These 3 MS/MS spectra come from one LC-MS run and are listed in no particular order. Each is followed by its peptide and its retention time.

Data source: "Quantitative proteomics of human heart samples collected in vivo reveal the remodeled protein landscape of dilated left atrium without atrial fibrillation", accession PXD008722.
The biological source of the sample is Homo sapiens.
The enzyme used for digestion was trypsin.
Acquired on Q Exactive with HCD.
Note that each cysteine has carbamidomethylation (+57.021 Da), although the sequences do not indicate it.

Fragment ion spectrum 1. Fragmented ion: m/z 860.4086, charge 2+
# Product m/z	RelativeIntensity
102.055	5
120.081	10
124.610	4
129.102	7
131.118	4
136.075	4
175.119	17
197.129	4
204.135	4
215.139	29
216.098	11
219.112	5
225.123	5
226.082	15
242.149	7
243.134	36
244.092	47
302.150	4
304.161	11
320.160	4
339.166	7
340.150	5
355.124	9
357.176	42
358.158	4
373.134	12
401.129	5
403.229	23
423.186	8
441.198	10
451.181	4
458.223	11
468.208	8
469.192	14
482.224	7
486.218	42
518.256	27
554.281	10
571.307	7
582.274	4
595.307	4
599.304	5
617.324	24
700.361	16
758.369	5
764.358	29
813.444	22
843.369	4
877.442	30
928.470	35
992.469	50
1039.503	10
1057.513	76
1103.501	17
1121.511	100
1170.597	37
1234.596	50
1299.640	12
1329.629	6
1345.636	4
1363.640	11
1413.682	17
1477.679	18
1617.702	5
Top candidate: LQ(deam)NEIEDLM(ox)VDVER, 98%
Annotated peaks: Imm-E (102.055), y(1) (175.119), a(2) (215.139), int Q(deam)N-CO (216.098), b(2)-H2O (225.123), b(2) (243.134), int Q(deam)N (244.092), y(2) (304.161), b(3)-H2O (339.166), b(3)-NH3 (340.150), int Q(deam)NE-H2O (355.124), b(3) (357.176), int IED (358.158), int Q(deam)NE (373.134), y(3) (403.229), a(4) (458.223), b(4)-H2O (468.208), b(4)-NH3 (469.192), b(4) (486.218), y(4) (518.256), a(5) (571.307), b(5)-NH3 (582.274), b(5) (599.304), y(5) (617.324), y(6)-CH4SO (700.361), y(6) (764.358), y(7)-CH4SO (813.444), b(7) (843.369), y(7) (877.442), y(8)-CH4SO (928.470), y(8) (992.469), y(9)-CH4SO (1057.513), y(9) (1121.511), y(10)-CH4SO (1170.597), y(10) (1234.596), y(11)-CH4SO (1299.640), y(11)-H2O (1345.636), y(11) (1363.640), y(12)-CH4SO (1413.682), y(12) (1477.679)
RT (min): 51.1

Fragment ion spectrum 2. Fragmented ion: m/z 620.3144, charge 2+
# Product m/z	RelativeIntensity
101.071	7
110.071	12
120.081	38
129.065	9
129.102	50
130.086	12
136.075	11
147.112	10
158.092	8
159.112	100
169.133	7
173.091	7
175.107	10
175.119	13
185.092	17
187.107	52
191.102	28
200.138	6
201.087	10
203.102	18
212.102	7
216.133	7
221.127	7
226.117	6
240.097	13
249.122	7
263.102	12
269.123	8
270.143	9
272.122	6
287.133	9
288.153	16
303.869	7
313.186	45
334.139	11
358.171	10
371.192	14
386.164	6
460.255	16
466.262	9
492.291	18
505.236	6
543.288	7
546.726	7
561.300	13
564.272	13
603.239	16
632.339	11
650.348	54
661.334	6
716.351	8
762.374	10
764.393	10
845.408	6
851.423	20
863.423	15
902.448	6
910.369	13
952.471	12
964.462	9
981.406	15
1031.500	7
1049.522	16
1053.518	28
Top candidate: SVTTSNPSKFTA, 99%
Annotated peaks: Imm-F (120.081), a(2) (159.112), y(2)-H2O (173.091), int TT-CO (175.107), int PS (185.092), b(2) (187.107), y(2) (191.102), int TT (203.102), int NP (212.102), int SK (216.133), int FT-CO (221.127), int FT (249.122), b(3)-H2O (270.143), b(3) (288.153), int PSK (313.186), b(4)-H2O (371.192), int SNPS (386.164), int PSKF (460.255), y(4) (466.262), int PSKFT (561.300), y(6)-H2O (632.339), y(6) (650.348), y(7) (764.393), y(8) (851.423), b(9) (902.448), y(9) (952.471), b(10) (1049.522), y(10) (1053.518)
RT (min): 21.7

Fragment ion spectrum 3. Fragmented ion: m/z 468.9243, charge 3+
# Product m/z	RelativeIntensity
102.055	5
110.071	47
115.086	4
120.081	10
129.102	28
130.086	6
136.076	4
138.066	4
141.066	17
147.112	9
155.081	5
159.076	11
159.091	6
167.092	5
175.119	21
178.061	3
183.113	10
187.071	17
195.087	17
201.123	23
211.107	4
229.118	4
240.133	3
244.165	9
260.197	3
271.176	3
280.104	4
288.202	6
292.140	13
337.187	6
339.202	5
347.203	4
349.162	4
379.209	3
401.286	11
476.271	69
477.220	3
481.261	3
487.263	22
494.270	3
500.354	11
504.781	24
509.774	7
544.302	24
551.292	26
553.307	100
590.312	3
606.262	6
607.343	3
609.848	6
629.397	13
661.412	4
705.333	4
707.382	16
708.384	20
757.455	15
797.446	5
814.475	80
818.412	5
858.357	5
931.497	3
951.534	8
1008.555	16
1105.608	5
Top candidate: ADIPGHGQEVLIR, 99%
Annotated peaks: Imm-E (102.055), Imm-H (110.071), int PG (155.081), a(2) (159.076), int GH-CO (167.092), y(1) (175.119), b(2) (187.071), int GH (195.087), int DI-CO (201.123), int DI (229.118), y(2)-NH3 (271.176), y(2) (288.202), int PGH (292.140), int PGHG (349.162), y(3) (401.286), y(8)²⁺ (476.271), int PGHGQ (477.220), y(4) (500.354), y(9)²⁺ (504.781), y(10)-H2O²⁺ (544.302), y(10)²⁺ (553.307), int PGHGQE (606.262), y(11)²⁺ (609.848), y(5) (629.397), y(6) (757.455), y(7)-NH3 (797.446), y(7) (814.475), y(8) (951.534), y(9) (1008.555), y(10) (1105.608)
RT (min): 28.2